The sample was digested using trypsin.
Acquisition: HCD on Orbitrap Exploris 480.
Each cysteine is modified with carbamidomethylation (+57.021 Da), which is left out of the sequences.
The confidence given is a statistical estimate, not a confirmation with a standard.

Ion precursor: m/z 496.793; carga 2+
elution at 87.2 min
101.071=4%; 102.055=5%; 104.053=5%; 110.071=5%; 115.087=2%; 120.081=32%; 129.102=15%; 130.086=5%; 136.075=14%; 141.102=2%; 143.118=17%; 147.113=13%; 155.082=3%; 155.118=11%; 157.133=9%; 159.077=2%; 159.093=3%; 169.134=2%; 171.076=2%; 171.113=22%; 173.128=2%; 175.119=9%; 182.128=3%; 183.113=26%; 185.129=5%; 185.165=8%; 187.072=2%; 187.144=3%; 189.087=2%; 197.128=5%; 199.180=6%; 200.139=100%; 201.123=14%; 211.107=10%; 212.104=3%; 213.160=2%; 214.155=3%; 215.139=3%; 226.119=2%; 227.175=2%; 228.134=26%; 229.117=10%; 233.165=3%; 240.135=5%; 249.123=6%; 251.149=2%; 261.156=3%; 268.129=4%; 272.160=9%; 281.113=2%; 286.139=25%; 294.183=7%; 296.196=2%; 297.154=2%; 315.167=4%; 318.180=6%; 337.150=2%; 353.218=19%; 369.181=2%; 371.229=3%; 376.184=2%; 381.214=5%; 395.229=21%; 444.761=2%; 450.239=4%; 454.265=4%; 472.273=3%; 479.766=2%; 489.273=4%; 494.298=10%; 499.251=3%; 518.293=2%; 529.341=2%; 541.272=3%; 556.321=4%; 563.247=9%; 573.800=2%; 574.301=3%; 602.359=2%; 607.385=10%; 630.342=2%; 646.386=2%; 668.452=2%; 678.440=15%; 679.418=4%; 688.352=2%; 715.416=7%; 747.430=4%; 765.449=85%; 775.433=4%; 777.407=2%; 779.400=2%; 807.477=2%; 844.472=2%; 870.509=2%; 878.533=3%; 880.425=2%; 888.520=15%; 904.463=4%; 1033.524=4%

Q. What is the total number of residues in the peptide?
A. Length: 9 residues.

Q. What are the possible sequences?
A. NLSALVTFK
ID confidence: secure, 99%
Alternatives: none

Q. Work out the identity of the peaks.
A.
200.139	a2+
765.449	y7+
120.081	immonium F
183.113	LS-H2O internal
228.134	b2+
395.229	y3+
129.102	y1-H2O+
201.123	LS internal
147.113	y1+
211.107	b2-NH3+
607.385	y5+
494.298	y4+
272.160	LSA internal
157.133	AL-CO internal
185.165	LV-CO internal
294.183	y2+
249.123	TF internal
185.129	AL internal
130.086	y1-NH3+
315.167	b3+
747.430	y7-H2O+
371.229	SALV internal
878.533	y8+
173.128	LS-CO internal
297.154	b3-H2O+
159.077	SA internal
213.160	LV internal
369.181	b4-NH3+

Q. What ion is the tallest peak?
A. Peak m/z 200.139 -> a2+: the first 2 residues (NL), charge 1+, minus CO.

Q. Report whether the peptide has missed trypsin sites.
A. None were missed.

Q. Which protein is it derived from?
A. Transmembrane protein (RL3767, Q1MCS3, Rhizobium johnstonii), residues 717 to 725 (not unique: other genes encoding it, 16).